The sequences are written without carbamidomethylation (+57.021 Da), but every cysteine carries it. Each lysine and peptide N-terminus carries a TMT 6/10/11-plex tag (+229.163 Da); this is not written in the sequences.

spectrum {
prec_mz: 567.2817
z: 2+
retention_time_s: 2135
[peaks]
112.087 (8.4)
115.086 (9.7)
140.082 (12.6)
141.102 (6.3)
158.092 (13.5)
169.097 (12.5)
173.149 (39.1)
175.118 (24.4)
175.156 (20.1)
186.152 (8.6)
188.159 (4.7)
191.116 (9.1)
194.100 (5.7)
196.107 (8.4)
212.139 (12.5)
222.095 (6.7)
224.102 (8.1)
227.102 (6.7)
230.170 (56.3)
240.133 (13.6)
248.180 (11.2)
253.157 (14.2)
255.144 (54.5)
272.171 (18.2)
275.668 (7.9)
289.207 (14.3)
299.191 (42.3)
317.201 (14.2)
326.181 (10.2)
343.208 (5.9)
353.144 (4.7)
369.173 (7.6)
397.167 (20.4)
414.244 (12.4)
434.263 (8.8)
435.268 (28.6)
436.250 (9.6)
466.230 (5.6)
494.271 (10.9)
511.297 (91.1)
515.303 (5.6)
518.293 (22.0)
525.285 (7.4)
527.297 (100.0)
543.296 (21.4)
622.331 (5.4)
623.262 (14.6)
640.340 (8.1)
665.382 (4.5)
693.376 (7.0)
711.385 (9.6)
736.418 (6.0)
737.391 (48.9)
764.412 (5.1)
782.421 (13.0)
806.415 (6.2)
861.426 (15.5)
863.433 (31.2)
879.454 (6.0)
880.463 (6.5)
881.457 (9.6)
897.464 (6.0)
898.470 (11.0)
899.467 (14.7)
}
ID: S[Phospho]PEPAAPR
Match confidence: almost certain, 99%
Close rivals: none found
Modified residues: phosphorylation on S1
Formula: C43[13C]4H78N12[15N]O17P
Mass error: +0.7 ppm
Cleavages seen: 7 of 7
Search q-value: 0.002
Protein match: B-cell lymphoma 3 protein (BCL3, P20749)
Species: Homo sapiens
Neutral mass: 1132.549 Da
Fragment annotation: y1 (175.118), y2 (272.171), y3 (343.208), y4 (414.244), y5 (511.297), y6 (640.340), y7 (737.391), b1 (397.167), b3 (623.262), y1-NH3 (158.092), y2-NH3 (255.144), y3-NH3 (326.181), y5-NH3 (494.271), b3-H3PO4 (525.285), b5-H3PO4 (693.376), b6-H3PO4 (764.412), a1 (369.173), a2 (466.230), parent-H3PO4++ (518.293), internal PAA (240.133), imm(R-NH3) (112.087), cleaved tag (230.170)

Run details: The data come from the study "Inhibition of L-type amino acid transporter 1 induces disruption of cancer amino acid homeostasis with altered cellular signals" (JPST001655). The specimen is from Homo sapiens. Phosphoproteomics of three human biliary tract cancer cell lines treated briefly with the LAT1 inhibitor JPH203 versus untreated controls. Cells were treated for 15 or 30 minutes to find immediate phosphorylation signaling changes. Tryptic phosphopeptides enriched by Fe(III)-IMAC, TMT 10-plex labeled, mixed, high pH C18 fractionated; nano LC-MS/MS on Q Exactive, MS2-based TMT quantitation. The sample: material: biliary tract cancer cells; strain: KKU-100; time: 15 min; extract: Fe(III)-IMAC phosphopeptide enrichment. Protease used: trypsin. Mass spectrometer: Q Exactive.